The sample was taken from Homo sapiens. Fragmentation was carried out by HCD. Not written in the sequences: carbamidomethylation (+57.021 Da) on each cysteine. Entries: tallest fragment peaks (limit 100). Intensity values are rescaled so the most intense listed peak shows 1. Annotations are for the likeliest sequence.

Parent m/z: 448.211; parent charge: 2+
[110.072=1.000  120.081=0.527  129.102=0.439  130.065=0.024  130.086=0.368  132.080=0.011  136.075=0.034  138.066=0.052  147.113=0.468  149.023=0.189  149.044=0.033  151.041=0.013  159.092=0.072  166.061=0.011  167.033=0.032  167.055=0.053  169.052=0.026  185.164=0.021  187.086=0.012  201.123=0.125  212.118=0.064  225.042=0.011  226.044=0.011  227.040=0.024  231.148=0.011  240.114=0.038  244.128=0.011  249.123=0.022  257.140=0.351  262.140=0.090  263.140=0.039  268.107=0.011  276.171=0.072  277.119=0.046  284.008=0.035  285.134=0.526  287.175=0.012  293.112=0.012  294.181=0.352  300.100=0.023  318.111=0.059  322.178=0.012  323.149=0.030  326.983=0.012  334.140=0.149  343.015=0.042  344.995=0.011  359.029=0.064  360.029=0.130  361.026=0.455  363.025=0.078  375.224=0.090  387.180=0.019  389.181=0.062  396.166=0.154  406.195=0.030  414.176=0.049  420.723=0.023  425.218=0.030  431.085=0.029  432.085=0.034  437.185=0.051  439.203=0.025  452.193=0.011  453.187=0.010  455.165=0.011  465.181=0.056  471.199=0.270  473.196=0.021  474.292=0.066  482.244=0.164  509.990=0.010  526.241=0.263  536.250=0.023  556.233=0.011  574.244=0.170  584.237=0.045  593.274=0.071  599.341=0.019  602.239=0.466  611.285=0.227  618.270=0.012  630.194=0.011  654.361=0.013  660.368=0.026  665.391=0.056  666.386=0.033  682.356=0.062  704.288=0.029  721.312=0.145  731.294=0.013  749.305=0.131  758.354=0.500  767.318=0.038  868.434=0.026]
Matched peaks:
| m/z | ion |
|---|---|
| 147.113 | y1 +K |
| 294.181 | y2 +F |
| 425.218 | y3 +M |
| 482.244 | y4 +G |
| 611.285 | y5 +E |
| 758.354 | y6 +F |
| 285.134 | b2 +HF |
| 414.176 | b3 +E |
| 471.199 | b4 +G |
| 602.239 | b5 +M |
| 749.305 | b6 +F |
| 129.102 | y1-H2O |
| 130.086 | y1-NH3 |
| 276.171 | y2-H2O |
| 593.274 | y5-H2O |
| 396.166 | b3-H2O |
| 453.187 | b4-H2O |
| 731.294 | b6-H2O |
| 257.140 | a2 |
| 574.244 | a5 |
| 721.312 | a6 |
| 439.203 | precursor-H2O^2+ |
| 249.123 | int(FE-CO) |
| 277.119 | int(FE) |
| 300.100 | int(EGM-H2O) |
| 318.111 | int(EGM) |
| 334.140 | int(FEG) |
| 465.181 | int(FEGM) |
| 110.072 | immonium H |
| 120.081 | immonium F |
Peptide call: HFEGMFK, probability 0.99
Elemental formula: C42H58N10O10S
Bond coverage: 6 of 6
Protein: ER membrane protein complex subunit 3 (EMC3, Q9P0I2)
Protein's organism: Homo sapiens
Observed mass: 894.407 Da
Residues the ladder does not order: none